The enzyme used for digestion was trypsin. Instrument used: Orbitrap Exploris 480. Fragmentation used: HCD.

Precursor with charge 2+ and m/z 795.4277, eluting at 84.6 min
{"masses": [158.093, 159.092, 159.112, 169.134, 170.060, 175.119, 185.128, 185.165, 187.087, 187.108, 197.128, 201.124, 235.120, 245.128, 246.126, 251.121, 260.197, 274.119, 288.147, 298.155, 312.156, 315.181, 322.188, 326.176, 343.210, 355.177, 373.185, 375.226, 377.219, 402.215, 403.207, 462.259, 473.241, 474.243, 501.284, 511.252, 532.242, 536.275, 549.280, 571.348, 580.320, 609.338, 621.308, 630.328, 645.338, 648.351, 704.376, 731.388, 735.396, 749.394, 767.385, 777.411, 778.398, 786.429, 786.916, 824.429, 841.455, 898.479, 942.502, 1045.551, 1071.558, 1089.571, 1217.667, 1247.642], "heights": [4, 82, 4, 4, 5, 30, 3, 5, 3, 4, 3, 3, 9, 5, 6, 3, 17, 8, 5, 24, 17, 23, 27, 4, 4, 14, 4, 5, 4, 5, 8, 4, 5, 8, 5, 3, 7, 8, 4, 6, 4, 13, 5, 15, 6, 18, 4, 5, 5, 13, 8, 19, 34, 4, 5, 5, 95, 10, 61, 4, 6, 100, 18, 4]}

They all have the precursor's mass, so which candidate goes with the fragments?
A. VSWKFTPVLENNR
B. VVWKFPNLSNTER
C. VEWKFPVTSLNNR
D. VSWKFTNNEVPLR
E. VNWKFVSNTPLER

Result: A, VSWKFTPVLENNR. Matched b and y ions stand at 13 for A, 1 for B, 4 for C, 11 for D and 1 for E.

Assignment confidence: very high, 99%
Fragment annotation: 158.093 y1-NH3 | 159.092 Imm-W | 159.112 a2 | 169.134 PV-CO internal | 175.119 y1 | 187.108 b2 | 197.128 PV internal | 246.126 SW-CO internal | 274.119 SW internal | 315.181 WK internal | 355.177 b3-H2O | 373.185 b3 | 377.219 KFT internal | 402.215 SWK internal | 403.207 y3 | 501.284 b4 | 549.280 SWKF internal | 609.338 y10^2+ | 645.338 y5 | 648.351 b5 | 731.388 b6-H2O | 749.394 b6 | 786.429 precursor-H2O^2+ | 786.916 precursor-NH3^2+ | 824.429 y7-NH3 | 841.455 y7 | 942.502 y8 | 1071.558 y9-H2O | 1089.571 y9 | 1217.667 y10